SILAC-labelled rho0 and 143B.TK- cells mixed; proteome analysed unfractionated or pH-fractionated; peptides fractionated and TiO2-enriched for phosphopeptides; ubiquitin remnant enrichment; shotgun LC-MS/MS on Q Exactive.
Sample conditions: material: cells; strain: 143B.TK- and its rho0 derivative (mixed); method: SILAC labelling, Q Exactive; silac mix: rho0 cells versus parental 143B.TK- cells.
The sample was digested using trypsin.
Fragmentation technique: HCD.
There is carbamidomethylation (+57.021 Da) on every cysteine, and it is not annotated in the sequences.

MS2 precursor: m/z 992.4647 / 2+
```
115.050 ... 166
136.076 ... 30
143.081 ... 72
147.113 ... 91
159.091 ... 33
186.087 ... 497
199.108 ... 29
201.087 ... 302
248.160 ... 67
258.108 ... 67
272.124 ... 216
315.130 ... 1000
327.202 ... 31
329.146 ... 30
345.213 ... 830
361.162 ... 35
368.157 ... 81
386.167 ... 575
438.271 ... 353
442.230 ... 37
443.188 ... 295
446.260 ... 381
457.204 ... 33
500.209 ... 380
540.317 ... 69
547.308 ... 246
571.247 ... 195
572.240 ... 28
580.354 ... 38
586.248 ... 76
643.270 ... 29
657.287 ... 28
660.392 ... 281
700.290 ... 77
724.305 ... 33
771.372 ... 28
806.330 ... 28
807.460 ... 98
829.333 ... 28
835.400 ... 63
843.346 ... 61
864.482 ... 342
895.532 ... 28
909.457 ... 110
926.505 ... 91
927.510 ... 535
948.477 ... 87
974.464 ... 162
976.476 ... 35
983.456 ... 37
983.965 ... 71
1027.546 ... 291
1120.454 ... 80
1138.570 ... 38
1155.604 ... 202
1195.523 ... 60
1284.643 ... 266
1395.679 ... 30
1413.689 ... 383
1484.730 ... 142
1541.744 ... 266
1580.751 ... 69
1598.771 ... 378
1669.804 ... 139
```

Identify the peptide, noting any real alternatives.
(+43.01)-AAEAGGAEEQYGFLTTPTK
Probability: 99%

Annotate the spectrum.
315.13 is b3 | 345.21 is y3 | 386.17 is b4 | 186.09 is b2 | 1413.69 is y12 | 446.26 is y4 | 500.21 is b6 | 1598.77 is y15 | 864.48 is y8 | 201.09 is int(AE) | 443.19 is b5 | 1027.55 is y9 | 660.39 is y6 | 1284.64 is y11 | 1541.74 is y14 | 547.31 is y5 | 272.12 is int(AEA) | 1155.60 is y10 | 571.25 is b7 | 115.05 is b1 | 1484.73 is y13 | 1669.80 is y16 | 807.46 is y7 | 147.11 is y1 | 368.16 is b4-H2O | 1120.45 is b11 | 700.29 is b8 | 983.97 is parent-H2O^2 13C | 1580.75 is y15-H2O | 248.16 is y2 | 258.11 is int(EQ) | 835.40 is y16^2 | 1138.57 is y10-NH3 | 983.46 is parent-H2O^2 | 327.20 is y3-H2O | 329.15 is int(AEAG) | 1395.68 is y12-H2O | 136.08 is imm. Y | 199.11 is int(TP) | 829.33 is b9 | 771.37 is y14^2

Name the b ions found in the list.
b1, b2, b3, b4, b5, b6, b7, b8, b9 and b11.

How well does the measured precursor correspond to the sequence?
From the calculated m/z, 992.4684, an error of -3.7 ppm follows.